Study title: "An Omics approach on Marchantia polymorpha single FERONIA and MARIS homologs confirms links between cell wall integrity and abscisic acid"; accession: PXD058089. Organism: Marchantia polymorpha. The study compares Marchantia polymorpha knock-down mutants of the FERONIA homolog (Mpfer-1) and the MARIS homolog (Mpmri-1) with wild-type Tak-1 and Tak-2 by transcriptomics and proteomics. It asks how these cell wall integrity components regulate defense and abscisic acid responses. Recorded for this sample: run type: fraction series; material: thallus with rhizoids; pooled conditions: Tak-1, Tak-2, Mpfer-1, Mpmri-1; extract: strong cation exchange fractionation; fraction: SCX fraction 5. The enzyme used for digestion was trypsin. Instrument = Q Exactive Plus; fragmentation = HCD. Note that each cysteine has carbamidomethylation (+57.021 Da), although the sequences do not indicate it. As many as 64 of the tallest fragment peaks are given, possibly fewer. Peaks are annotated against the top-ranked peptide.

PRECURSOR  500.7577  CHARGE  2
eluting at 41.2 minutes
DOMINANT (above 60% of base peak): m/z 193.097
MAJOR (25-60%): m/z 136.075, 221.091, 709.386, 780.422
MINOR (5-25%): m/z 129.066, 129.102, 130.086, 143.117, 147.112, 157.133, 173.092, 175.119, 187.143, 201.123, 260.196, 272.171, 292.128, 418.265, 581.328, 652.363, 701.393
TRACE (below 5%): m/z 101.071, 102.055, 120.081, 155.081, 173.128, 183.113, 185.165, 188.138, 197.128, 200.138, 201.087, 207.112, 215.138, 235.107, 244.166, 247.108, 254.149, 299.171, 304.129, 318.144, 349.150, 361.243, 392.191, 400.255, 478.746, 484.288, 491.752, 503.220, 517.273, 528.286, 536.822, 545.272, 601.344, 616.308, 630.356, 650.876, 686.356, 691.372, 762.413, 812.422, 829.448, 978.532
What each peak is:
| m/z | ion |
|---|---|
| 147.112 | y1 +K |
| 260.196 | y2 +L |
| 361.243 | y3 +T |
| 418.265 | y4 +G |
| 581.328 | y5 +Y |
| 652.363 | y6 +A |
| 709.386 | y7 +G |
| 780.422 | y8 +A |
| 221.091 | b2 +GY |
| 292.128 | b3 +A |
| 349.150 | b4 +G |
| 129.102 | y1-H2O |
| 130.086 | y1-NH3 |
| 400.255 | y4-H2O |
| 691.372 | y7-H2O |
| 762.413 | y8-H2O |
| 193.097 | a2 |
| 491.752 | precursor-H2O++ |
| 101.071 | int AG-CO |
| 129.066 | int AG |
| 187.143 | int TL-CO |
| 197.128 | int TL-H2O |
| 207.112 | int YA-CO |
| 215.138 | int TL |
| 235.107 | int YA |
| 136.075 | Y immonium |
Peptide candidates:
  GYAGAYGTLK, almost certain
Formula: C46H69N11O14; Backbone bonds with an ion: 8 of 9; Residues whose order the peaks leave open: G1-Y2